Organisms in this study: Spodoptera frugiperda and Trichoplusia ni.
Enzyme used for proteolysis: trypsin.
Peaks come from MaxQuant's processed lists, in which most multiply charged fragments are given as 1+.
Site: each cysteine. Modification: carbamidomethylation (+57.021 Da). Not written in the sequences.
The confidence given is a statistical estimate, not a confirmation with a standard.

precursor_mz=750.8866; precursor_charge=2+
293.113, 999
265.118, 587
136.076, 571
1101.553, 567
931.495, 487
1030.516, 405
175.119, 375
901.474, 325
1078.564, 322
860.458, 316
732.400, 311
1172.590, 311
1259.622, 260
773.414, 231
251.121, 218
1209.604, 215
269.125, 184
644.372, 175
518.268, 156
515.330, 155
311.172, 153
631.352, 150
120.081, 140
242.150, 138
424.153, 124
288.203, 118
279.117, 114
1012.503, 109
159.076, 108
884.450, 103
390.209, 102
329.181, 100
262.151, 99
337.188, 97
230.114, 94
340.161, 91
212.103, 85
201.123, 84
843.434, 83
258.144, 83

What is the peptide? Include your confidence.
AGLSAAEQEENLLR
Probability: 99%

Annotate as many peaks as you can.
y1 (175.119), y2 (288.203), y4 (515.330), y5 (644.372), y6 (773.414), y7 (901.474), y8 (1030.516), y9 (1101.553), y10 (1172.590), y11 (1259.622), b3 (242.150), b4 (329.181), y7-17 (884.450), y8-18 (1012.503), b4-18 (311.172), int(SAA-18) (212.103), int(SAA) (230.114), int(GLS) (258.144)

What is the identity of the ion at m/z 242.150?
The annotation at m/z 242.150 is b3, which stands for the first 3 residues (AGL), charge 1+.

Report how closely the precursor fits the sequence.
The mass error is +0.4 ppm, as the calculated m/z is 750.8863.

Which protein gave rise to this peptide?
SAGA-associated factor 29 (LOC118265746, A0A2H1WRL7, Spodoptera frugiperda), residues 72 to 85.